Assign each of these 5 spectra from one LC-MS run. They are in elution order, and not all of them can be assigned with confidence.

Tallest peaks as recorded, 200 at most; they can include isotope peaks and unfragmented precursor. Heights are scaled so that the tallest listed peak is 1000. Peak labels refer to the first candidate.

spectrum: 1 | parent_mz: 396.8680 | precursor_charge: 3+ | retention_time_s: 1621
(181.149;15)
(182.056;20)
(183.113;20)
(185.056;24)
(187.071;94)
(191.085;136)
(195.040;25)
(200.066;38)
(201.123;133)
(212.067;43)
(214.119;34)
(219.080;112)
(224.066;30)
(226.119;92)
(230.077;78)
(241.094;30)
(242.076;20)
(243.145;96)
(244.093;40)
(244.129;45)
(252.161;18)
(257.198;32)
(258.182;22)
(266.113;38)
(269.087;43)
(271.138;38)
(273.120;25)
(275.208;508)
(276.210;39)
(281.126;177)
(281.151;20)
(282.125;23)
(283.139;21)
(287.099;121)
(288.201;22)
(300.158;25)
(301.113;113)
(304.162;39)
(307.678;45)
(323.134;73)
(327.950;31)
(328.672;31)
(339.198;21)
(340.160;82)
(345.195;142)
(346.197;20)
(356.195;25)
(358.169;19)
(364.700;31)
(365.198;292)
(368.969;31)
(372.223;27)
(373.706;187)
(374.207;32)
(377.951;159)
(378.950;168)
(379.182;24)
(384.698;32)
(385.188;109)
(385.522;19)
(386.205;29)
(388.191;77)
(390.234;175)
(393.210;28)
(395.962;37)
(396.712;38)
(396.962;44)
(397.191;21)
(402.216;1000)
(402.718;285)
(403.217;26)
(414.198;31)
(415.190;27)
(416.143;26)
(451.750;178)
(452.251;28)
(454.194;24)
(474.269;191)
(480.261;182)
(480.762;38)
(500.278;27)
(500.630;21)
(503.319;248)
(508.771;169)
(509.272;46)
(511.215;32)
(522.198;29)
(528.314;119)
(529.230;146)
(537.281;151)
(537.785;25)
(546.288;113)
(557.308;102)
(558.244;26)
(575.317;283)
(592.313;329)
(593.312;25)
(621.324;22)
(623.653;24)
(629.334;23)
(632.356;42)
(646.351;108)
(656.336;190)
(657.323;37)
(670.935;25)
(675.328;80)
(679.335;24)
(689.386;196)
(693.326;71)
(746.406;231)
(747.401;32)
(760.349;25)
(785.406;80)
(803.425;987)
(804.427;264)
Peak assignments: {"275.208": "y2 +KK", "390.234": "y3 +D", "503.319": "y4 +L", "252.161": "y4++", "632.356": "y5 +E", "689.386": "y6 +G", "345.195": "y6++", "746.406": "y7 +G", "373.706": "y7++", "803.425": "y8 +G", "402.216": "y8++", "451.750": "y9++ +V", "480.261": "y10++ +G", "508.771": "y11++ +G", "537.281": "y12++ +G", "230.077": "b3 +N[+0.9840]GG", "287.099": "b4 +G", "257.198": "y2-H2O", "258.182": "y2-NH3", "372.223": "y3-H2O", "307.678": "y5-H2O++", "364.700": "y7-H2O++", "785.406": "y8-H2O", "393.210": "y8-H2O++", "212.067": "b3-H2O", "269.087": "b4-H2O", "187.071": "internal GE", "214.119": "internal GGV", "244.093": "internal GGE", "244.129": "internal DK", "271.138": "internal GGGV", "300.158": "internal GEL", "301.113": "internal GGGE", "276.210": "y2 isotope", "374.207": "y7++ isotope", "402.718": "y8++ isotope", "403.217": "y8++ 2nd isotope", "452.251": "y9++ isotope", "480.762": "y10++ isotope", "509.272": "y11++ isotope", "537.785": "y12++ isotope", "804.427": "y8 isotope"}
Peptide candidates:
- N[+0.9840]GGGVGGGELDKK 99%

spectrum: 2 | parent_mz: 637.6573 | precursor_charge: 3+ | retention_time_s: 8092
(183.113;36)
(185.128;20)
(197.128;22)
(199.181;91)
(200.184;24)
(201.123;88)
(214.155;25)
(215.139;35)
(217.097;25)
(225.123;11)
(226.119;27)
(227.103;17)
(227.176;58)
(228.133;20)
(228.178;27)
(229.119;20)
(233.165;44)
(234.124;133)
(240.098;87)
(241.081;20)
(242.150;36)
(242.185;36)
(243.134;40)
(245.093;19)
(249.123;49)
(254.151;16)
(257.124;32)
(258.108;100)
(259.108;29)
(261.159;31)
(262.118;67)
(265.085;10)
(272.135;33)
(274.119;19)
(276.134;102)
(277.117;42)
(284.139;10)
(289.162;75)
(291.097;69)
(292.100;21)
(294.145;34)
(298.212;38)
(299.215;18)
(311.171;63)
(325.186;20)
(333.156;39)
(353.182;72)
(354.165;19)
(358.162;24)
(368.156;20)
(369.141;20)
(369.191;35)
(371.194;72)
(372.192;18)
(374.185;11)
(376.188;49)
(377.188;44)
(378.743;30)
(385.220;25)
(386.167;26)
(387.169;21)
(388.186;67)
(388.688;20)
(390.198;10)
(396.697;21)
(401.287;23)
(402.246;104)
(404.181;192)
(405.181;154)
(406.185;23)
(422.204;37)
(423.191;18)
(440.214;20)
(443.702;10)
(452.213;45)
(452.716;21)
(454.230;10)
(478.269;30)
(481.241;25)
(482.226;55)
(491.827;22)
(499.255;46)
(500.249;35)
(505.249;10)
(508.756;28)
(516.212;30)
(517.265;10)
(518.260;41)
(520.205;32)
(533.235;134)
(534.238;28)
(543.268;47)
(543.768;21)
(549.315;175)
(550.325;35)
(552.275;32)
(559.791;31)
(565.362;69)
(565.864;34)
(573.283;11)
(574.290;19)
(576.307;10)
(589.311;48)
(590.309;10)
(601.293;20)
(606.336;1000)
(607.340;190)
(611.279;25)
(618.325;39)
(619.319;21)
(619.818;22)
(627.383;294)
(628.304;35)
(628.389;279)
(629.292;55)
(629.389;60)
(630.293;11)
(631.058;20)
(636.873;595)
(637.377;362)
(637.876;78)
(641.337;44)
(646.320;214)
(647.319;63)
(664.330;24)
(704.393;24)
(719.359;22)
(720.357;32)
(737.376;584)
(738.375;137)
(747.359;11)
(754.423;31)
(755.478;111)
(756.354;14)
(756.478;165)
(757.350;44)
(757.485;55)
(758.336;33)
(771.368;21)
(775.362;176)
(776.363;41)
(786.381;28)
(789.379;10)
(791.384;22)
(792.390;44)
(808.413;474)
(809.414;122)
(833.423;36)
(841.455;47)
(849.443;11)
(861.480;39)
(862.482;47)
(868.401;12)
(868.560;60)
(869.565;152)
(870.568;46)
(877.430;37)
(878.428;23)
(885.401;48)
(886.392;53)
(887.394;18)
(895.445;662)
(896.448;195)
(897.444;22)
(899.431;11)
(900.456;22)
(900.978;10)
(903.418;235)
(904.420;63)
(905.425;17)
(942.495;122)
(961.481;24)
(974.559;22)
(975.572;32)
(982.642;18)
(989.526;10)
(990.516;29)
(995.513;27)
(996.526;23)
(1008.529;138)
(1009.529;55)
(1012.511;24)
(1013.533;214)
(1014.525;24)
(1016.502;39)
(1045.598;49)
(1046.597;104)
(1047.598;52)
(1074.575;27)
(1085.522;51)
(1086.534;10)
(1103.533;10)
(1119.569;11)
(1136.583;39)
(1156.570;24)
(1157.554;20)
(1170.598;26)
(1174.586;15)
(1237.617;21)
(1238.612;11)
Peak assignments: {"289.162": "y2 +NR", "402.246": "y3 +L", "549.315": "y4 +F", "606.336": "y5 +G", "737.376": "y6 +M", "369.191": "y6++", "808.413": "y7 +A", "895.445": "y8 +S", "1008.529": "y9 +L", "1136.583": "y10 +Q", "276.134": "b2 +FQ", "533.235": "b4 +Q[+0.9840]Q", "646.320": "b5 +L", "775.362": "b6 +E", "903.418": "b7 +Q", "1016.502": "b8 +L", "1103.533": "b9 +S", "272.135": "y2-NH3", "385.220": "y3-NH3", "589.311": "y5-NH3", "791.384": "y7-NH3", "877.430": "y8-H2O", "990.516": "y9-H2O", "1119.569": "y10-NH3", "559.791": "y10-H2O++", "259.108": "b2-NH3", "516.212": "b4-NH3", "628.304": "b5-H2O", "629.292": "b5-NH3", "757.350": "b6-H2O", "758.336": "b6-NH3", "886.392": "b7-NH3", "1085.522": "b9-H2O", "1156.570": "b10-H2O", "1157.554": "b10-NH3", "618.325": "a5", "183.113": "internal LS-H2O", "201.123": "internal LS", "214.155": "internal QL-CO", "215.139": "internal LE-CO", "225.123": "internal LE-H2O", "228.133": "internal LN", "233.165": "internal FL-CO", "242.150": "internal QL", "243.134": "internal LE", "258.108": "internal QQ[+0.9840]", "261.159": "internal FL", "371.194": "internal Q[+0.9840]QL", "386.167": "internal QQ[+0.9840]Q", "534.238": "b4 isotope", "607.340": "y5 isotope", "630.293": "b5-NH3 isotope", "647.319": "b5 isotope", "738.375": "y6 isotope", "776.363": "b6 isotope", "809.414": "y7 isotope", "878.428": "y8-H2O isotope", "887.394": "b7-NH3 isotope", "896.448": "y8 isotope", "897.444": "y8 2nd isotope", "904.420": "b7 isotope", "905.425": "b7 2nd isotope", "1009.529": "y9 isotope", "1086.534": "b9-H2O isotope"}
Peptide candidates:
- FQQ[+0.9840]QLEQLSAMGFLNR 45%
- FQQQ[+0.9840]LEQLSAMGFLNR 35%
- FQ[+0.9840]QQLEQLSAMGFLNR 15%

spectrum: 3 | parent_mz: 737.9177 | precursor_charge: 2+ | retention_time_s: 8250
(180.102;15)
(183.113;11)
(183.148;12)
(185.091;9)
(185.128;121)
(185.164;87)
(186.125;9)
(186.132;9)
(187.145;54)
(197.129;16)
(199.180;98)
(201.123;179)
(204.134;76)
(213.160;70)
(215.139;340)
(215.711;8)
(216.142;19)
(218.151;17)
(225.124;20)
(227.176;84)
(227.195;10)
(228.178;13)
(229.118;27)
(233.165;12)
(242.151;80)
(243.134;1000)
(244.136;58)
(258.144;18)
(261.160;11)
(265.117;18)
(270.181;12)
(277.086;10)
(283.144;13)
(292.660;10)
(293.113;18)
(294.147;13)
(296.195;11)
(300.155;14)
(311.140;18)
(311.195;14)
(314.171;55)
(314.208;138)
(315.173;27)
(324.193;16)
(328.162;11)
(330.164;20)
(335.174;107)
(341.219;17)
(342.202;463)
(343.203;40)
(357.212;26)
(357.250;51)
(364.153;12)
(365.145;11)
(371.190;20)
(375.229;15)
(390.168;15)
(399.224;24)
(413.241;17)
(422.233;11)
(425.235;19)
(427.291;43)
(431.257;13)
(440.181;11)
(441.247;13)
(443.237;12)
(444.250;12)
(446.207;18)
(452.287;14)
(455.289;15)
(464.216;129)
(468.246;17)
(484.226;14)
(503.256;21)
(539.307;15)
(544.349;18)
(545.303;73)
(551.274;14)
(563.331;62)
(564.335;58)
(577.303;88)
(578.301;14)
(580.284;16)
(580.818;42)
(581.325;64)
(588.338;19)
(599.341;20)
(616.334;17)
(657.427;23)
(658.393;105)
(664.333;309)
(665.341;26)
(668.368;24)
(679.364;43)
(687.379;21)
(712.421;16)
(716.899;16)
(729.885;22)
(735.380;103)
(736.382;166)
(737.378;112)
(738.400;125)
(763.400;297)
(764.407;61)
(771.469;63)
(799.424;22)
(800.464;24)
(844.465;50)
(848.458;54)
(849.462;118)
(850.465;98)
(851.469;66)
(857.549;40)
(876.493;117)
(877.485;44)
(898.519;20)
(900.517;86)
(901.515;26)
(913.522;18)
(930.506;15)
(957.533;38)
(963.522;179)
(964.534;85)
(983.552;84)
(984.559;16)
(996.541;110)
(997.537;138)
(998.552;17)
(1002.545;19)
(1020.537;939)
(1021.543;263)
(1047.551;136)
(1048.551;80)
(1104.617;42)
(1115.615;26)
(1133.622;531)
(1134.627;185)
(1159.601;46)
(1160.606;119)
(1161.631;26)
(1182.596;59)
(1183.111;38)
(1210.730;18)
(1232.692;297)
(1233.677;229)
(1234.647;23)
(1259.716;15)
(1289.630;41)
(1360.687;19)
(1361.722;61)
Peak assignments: {"204.134": "y2 +GK", "335.174": "y3 +M", "464.216": "y4 +E", "577.303": "y5 +L", "664.333": "y6 +S", "763.400": "y7 +V", "876.493": "y8 +L", "963.522": "y9 +S", "1020.537": "y10 +G", "1133.622": "y11 +L", "1232.692": "y12 +V", "1361.722": "y13 +Q[+0.9840]", "243.134": "b2 +IQ[+0.9840]", "342.202": "b3 +V", "455.289": "b4 +L", "599.341": "b6 +GS", "712.421": "b7 +L", "898.519": "b9 +VS", "186.125": "y2-H2O", "446.207": "y4-H2O", "1115.615": "y11-H2O", "225.124": "b2-H2O", "324.193": "b3-H2O", "581.325": "b6-H2O", "215.139": "a2", "314.208": "a3", "427.291": "a4", "183.113": "internal SL-H2O", "185.164": "internal VL-CO", "201.123": "internal SL", "213.160": "internal VL", "229.118": "internal Q[+0.9840]V", "258.144": "internal LGS", "270.181": "internal VLG", "330.164": "internal SLE", "357.212": "internal VLGS", "399.224": "internal Q[+0.9840]VLG", "216.142": "a2 isotope", "244.136": "b2 isotope", "343.203": "b3 isotope", "578.301": "y5 isotope", "665.341": "y6 isotope", "764.407": "y7 isotope", "964.534": "y9 isotope", "1021.543": "y10 isotope", "1134.627": "y11 isotope"}
Peptide candidates:
- IQ[+0.9840]VLGSLVSLEMGK 99%

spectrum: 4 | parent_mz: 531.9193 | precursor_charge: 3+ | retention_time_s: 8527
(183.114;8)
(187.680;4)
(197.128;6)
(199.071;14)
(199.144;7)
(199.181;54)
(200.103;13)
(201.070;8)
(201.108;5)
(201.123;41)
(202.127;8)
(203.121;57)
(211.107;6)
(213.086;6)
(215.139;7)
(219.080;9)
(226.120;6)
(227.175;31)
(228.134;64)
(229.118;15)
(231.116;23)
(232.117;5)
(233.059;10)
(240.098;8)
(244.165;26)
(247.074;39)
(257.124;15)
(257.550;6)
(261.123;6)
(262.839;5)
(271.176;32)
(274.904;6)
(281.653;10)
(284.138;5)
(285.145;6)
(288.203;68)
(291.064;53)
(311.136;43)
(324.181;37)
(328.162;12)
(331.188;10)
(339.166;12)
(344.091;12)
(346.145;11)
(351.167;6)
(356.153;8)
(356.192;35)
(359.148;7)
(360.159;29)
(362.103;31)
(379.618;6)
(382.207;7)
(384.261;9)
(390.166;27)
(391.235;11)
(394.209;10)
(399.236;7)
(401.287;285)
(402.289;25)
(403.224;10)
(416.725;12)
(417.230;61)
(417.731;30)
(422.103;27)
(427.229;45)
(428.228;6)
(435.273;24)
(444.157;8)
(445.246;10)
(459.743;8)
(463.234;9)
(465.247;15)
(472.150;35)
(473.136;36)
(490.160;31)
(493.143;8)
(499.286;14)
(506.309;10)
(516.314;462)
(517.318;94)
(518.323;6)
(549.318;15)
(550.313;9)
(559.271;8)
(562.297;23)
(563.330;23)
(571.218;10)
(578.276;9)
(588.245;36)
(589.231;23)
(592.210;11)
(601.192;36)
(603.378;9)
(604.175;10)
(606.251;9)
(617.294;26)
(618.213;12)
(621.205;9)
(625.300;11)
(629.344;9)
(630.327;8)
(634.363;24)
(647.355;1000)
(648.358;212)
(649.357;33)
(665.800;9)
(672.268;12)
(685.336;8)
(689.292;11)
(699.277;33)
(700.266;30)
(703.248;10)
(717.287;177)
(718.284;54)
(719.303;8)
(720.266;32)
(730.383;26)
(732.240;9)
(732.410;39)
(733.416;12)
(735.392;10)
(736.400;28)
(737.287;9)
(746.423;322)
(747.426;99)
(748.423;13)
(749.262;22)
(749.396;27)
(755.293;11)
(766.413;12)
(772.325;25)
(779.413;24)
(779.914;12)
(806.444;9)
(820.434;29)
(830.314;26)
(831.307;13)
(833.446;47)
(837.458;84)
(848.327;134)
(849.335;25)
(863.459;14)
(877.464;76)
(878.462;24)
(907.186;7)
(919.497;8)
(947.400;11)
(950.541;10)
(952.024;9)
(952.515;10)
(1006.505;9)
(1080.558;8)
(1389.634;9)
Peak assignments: {"288.203": "y2 +LR", "401.287": "y3 +I", "516.314": "y4 +D", "647.355": "y5 +M", "324.181": "y5++", "746.423": "y6 +V", "877.464": "y7 +M", "1006.505": "y8 +E", "228.134": "b2 +VQ", "588.245": "b5 +Q[+0.9840]AC[+57.0215]", "717.287": "b6 +E", "848.327": "b7 +M", "947.400": "b8 +V", "271.176": "y2-NH3", "384.261": "y3-NH3", "499.286": "y4-NH3", "629.344": "y5-H2O", "630.327": "y5-NH3", "211.107": "b2-NH3", "339.166": "b3-H2O", "571.218": "b5-NH3", "699.277": "b6-H2O", "700.266": "b6-NH3", "830.314": "b7-H2O", "689.292": "a6", "201.123": "internal DI-CO", "203.121": "internal MV-CO", "219.080": "internal MD-CO", "229.118": "internal DI", "231.116": "internal MV", "247.074": "internal MD", "346.145": "internal VMD", "360.159": "internal EMV", "490.160": "internal Q[+0.9840]AC[+57.0215]E", "202.127": "internal DI-CO isotope", "232.117": "internal MV isotope", "402.289": "y3 isotope", "517.318": "y4 isotope", "518.323": "y4 2nd isotope", "648.358": "y5 isotope", "649.357": "y5 2nd isotope", "718.284": "b6 isotope", "747.426": "y6 isotope", "748.423": "y6 2nd isotope", "849.335": "b7 isotope", "878.462": "y7 isotope"}
Peptide candidates:
- VQQ[+0.9840]AC[+57.0215]EMVMDILR 60%
- VQ[+0.9840]QAC[+57.0215]EMVMDILR 35%
Probably mixed in: ILAFDLLMK [z=2] - b2 227.175, y3 391.235, y6 766.413, y7 837.458, y8 950.541

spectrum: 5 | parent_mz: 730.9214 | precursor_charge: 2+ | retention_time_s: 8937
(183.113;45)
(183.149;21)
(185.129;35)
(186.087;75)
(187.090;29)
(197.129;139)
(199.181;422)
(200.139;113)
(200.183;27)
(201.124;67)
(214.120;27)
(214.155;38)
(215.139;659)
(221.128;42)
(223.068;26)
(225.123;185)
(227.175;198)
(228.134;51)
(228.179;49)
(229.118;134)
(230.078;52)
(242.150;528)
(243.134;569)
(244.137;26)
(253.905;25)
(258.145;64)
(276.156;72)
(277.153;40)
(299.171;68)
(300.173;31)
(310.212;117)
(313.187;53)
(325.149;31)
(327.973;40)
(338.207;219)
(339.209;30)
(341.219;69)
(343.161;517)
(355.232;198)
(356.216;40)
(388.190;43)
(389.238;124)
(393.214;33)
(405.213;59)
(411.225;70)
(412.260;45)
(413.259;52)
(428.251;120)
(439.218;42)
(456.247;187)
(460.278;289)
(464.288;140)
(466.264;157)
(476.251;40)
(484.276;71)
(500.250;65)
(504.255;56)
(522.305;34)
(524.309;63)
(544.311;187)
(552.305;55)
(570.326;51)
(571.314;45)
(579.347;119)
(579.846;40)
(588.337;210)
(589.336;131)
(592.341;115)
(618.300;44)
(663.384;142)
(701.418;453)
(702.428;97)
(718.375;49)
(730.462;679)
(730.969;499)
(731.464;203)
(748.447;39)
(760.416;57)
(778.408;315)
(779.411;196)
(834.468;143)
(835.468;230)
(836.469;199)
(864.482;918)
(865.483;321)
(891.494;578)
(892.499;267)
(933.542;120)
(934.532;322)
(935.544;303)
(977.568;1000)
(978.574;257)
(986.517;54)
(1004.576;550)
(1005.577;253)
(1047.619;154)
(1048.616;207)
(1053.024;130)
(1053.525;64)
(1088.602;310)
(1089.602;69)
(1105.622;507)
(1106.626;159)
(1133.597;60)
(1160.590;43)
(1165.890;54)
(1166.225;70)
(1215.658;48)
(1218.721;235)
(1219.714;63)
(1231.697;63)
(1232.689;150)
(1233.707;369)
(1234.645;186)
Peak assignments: {"276.156": "y2 +EK", "389.238": "y3 +L", "460.278": "y4 +A", "588.337": "y5 +Q", "701.418": "y6 +L", "864.482": "y7 +Y", "977.568": "y8 +L", "1105.622": "y9 +Q", "1218.721": "y10 +L", "243.134": "b2 +Q[+0.9840]L", "356.216": "b3 +L", "484.276": "b4 +Q", "760.416": "b6 +LY", "258.145": "y2-H2O", "570.326": "y5-H2O", "571.314": "y5-NH3", "1088.602": "y9-NH3", "544.311": "y9-H2O++", "225.123": "b2-H2O", "338.207": "b3-H2O", "466.264": "b4-H2O", "579.347": "b5-H2O", "215.139": "a2", "185.129": "internal AL", "199.181": "internal LL-CO", "214.155": "internal LQ-CO", "227.175": "internal LL", "242.150": "internal LQ", "277.153": "internal LY", "313.187": "internal LQA", "355.232": "internal LLQ", "405.213": "internal QLY", "476.251": "internal YLQA", "200.183": "internal LL-CO isotope", "228.179": "internal LL isotope", "244.137": "b2 isotope", "339.209": "b3-H2O isotope", "589.336": "y5 isotope", "702.428": "y6 isotope", "865.483": "y7 isotope", "978.574": "y8 isotope", "1089.602": "y9-NH3 isotope", "1106.626": "y9 isotope", "1219.714": "y10 isotope"}
Peptide candidates:
- Q[+0.9840]LLQLYLQALEK 99%

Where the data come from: Material from Homo sapiens was analysed. The sample: run type: fraction series; material: cell lysate tryptic digest; method: 2D SCX-RP UHPLC-MS/MS, long gradients; fraction: SCX 20 mM salt step. Protease: trypsin. Dissociation method: HCD.